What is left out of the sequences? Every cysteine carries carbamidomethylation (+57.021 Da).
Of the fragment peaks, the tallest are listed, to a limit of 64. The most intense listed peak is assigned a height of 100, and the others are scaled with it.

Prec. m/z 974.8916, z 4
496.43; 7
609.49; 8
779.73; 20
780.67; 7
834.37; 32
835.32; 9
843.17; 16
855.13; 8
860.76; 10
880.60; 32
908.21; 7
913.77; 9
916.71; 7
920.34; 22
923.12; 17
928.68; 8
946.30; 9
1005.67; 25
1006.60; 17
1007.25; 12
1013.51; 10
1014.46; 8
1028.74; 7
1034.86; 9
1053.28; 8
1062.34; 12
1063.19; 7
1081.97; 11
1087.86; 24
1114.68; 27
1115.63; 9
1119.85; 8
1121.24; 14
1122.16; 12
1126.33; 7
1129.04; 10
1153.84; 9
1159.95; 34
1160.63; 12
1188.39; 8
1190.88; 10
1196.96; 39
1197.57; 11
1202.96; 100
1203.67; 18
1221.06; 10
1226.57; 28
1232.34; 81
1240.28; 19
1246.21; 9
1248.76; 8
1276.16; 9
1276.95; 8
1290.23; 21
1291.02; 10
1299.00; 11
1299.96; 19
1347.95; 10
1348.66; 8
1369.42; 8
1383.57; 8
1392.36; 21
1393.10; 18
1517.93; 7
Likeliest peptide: not identified

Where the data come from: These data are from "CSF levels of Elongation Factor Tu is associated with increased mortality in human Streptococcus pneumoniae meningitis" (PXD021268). The sample material stems from Homo sapiens. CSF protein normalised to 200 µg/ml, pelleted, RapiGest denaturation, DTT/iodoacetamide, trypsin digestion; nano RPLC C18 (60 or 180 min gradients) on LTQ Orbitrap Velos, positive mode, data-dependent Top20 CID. Experimental condition: material: cerebrospinal fluid; clinical group: pneumococcal meningitis; time: hospital admission, before antibiotics. Enzymatic digestion was performed using trypsin. Fragmentation mode: CID. Low-resolution MS/MS; allow 0.5 m/z on fragment masses.